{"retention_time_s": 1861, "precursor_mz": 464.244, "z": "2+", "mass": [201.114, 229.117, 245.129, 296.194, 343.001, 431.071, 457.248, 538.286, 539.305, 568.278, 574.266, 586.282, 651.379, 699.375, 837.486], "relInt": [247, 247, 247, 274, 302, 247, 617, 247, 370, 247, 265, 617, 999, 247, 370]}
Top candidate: EVIEYFK, confident, 98%
PTMs: none
Bonds covered: 3 of 6
Protein match: Putrescine aminotransferase (patA, Q8XAN1)
Residues: 37-43
Precursor neutral mass: 926.473 Da
Order not fixed by the main ion series: E1-V2, Y5-K7
Interpreted peaks: {"229.117": "b2+", "457.248": "y3+", "568.278": "y4-H2O+", "586.282": "y4+", "699.375": "y5+"}

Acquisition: Purified protein subjected to limited proteolysis with trypsin; peptides analysed by LC-MS/MS on a TripleTOF 5600. The protease here was trypsin. The experiment used TripleTOF 5600 as its mass spectrometer.